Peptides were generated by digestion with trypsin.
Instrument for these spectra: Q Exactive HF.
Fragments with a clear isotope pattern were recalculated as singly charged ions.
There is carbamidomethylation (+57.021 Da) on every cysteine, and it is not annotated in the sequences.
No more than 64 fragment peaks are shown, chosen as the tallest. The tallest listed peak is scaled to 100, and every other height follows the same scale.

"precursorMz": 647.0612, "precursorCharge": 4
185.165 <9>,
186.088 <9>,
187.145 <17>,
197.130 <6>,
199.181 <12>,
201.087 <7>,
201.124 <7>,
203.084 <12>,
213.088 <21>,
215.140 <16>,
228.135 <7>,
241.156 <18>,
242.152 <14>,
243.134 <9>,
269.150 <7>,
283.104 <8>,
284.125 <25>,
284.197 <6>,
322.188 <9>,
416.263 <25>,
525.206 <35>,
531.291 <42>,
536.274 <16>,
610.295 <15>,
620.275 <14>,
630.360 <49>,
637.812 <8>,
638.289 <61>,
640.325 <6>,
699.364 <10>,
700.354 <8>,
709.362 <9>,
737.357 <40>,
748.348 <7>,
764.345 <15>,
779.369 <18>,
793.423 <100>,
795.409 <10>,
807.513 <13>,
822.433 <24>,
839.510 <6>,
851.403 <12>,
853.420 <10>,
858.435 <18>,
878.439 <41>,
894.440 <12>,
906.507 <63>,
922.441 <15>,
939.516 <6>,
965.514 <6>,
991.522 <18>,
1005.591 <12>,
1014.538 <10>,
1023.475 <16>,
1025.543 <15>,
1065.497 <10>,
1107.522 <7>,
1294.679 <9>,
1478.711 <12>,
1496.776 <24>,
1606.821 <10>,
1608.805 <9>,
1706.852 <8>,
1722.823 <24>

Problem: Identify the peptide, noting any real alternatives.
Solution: HTGDNLVGGAGQGGDDEVIYVDLQR
Reliability: 0.99

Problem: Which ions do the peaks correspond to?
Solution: 416.263 [y3], 531.291 [y4], 630.360 [y5], 793.423 [y6], 906.507 [y7], 1478.711 [y13], 525.206 [b5], 638.289 [b6], 737.357 [b7], 851.403 [b9], 922.441 [b10], 1107.522 [b12], 620.275 [b6-H2O], 610.295 [a6], 709.362 [a7], 894.440 [a10], 186.088 [int(GQ)], 228.135 [int(NL)], 242.152 [int(LQ)]